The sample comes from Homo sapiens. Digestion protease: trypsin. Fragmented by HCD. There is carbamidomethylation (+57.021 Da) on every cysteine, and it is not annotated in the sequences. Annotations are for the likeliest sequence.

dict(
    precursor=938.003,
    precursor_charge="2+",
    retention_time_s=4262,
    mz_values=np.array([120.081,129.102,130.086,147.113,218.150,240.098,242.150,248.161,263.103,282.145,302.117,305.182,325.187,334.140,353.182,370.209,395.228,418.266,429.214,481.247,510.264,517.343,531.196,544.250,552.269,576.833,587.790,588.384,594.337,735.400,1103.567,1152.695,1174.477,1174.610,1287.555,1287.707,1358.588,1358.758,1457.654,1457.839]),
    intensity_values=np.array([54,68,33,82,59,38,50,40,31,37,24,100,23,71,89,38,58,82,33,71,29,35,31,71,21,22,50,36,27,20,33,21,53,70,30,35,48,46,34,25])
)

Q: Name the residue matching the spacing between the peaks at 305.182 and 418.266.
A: Gap 113.084: leucine or isoleucine (L/I), residue mass 113.084.

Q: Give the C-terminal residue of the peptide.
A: The residue is lysine (K).

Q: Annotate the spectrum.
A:
305.182  y3
353.182  b3
418.266  y4
147.113  y1
129.102  y1-H2O
218.150  y2
370.209  int QLQ
240.098  b2
130.086  y1-NH3
325.187  a3

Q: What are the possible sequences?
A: [-17.0265]-QQLQLEHDQALAVLSAK
Estimated probability: 99%